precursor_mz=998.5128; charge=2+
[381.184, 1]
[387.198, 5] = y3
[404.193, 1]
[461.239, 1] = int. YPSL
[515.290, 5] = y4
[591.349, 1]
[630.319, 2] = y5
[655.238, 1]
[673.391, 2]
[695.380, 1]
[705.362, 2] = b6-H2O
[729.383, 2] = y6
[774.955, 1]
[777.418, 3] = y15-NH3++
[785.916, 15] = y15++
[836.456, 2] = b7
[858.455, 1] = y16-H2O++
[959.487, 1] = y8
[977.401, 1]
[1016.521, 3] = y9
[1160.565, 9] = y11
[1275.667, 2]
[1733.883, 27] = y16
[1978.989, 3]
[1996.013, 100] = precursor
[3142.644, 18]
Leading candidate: YVYPSLLGSGMVVDKPDR 99%
Mods: none
Monoisotopic mass: 1995.0135 Da
Error: -1.3 ppm
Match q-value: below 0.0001
Protein match: Biotinidase (LOC115173883, A0A674CIU0)
Protein positions: 498-515
Observed mass: 1995.011 Da
Stretches of unproven order: Y1-V2, P4-L7, G8-S9, M11-V12, P16-R18

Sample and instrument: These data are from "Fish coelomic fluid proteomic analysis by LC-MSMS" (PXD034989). Enzyme: trypsin. Tandem mass spectra were obtained on timsTOF Pro.